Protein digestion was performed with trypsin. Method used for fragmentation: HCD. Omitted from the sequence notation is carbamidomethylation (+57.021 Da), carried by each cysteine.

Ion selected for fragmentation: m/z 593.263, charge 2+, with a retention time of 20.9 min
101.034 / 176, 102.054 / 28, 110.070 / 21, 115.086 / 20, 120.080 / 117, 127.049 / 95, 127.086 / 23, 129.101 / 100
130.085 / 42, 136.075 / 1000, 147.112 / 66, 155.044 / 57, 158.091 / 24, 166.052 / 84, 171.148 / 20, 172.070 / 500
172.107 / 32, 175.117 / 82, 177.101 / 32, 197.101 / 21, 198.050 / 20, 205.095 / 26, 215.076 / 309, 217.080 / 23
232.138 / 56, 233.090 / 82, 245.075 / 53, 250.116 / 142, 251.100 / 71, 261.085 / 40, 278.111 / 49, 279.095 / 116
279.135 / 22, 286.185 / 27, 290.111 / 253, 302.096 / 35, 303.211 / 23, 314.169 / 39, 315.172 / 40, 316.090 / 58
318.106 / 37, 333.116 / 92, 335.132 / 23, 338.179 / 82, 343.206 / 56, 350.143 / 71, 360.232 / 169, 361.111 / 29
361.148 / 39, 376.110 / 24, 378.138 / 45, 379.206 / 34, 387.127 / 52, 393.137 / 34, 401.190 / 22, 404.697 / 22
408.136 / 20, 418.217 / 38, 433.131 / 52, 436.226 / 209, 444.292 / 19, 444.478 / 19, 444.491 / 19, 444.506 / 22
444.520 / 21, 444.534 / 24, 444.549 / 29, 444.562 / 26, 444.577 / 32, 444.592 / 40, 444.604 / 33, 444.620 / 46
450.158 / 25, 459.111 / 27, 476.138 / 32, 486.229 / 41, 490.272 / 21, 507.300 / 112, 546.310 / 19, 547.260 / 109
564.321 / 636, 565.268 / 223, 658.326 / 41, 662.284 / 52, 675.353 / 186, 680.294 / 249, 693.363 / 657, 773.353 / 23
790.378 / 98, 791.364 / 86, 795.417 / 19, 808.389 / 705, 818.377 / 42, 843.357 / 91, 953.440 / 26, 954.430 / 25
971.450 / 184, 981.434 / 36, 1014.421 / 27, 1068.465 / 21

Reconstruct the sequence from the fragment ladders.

Precursor m/z = 593.263, charge = 2+, neutral mass = 1184.511 Da.

Starting from water plus a proton (19.018), the y series reads from the C-terminus:
y1 147.112: +128.094 = K
y2 303.211: +156.099 = R
y3 360.232: +57.021 = G
y4 507.300: +147.068 = F
y5 564.321: +57.021 = G
y6 693.363: +129.042 = E
y7 808.389: +115.026 = D
y8 971.450: +163.061 = Y
From the final y ion to the whole peptide (MH+): 214.07 = a stretch that the mass alone does not identify

b ions: N-terminus first, starting mass one proton (1.007):
b1 101.034: +100.027 = G with the terminal +43.01
b2 215.076: +114.042 = N
b3 378.138: +163.062 = Y

The match is (carb)-GNYDEGFGRK (calculated mass 1184.521 Da).

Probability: 90%
Annotated peaks:
m/z 147.112: y(1)
m/z 303.211: y(2)
m/z 360.232: y(3)
m/z 507.300: y(4)
m/z 564.321: y(5)
m/z 693.363: y(6)
m/z 808.389: y(7)
m/z 404.697: y(7)^2+
m/z 971.450: y(8)
m/z 486.229: y(8)^2+
m/z 101.034: b(1)
m/z 215.076: b(2)
m/z 378.138: b(3)
m/z 129.101: y(1)-H2O
m/z 130.085: y(1)-NH3
m/z 286.185: y(2)-NH3
m/z 343.206: y(3)-NH3
m/z 490.272: y(4)-NH3
m/z 675.353: y(6)-H2O
m/z 338.179: y(6)-H2O^2+
m/z 790.378: y(7)-H2O
m/z 791.364: y(7)-NH3
m/z 953.440: y(8)-H2O
m/z 954.430: y(8)-NH3
m/z 1068.465: y(9)-NH3
m/z 198.050: b(2)-NH3
m/z 361.111: b(3)-NH3
m/z 476.138: b(4)-NH3
m/z 350.143: a(3)
m/z 177.101: GF-CO internal
m/z 205.095: GF internal
m/z 217.080: DE-CO internal
m/z 245.075: DE internal
m/z 250.116: NY-CO internal
m/z 251.100: YD-CO internal
m/z 278.111: NY internal
m/z 279.095: YD internal
m/z 302.096: DEG internal
m/z 393.137: NYD internal
m/z 408.136: YDE internal
m/z 418.217: GFGR internal
m/z 102.054: Imm-E
m/z 120.080: Imm-F
m/z 136.075: Imm-Y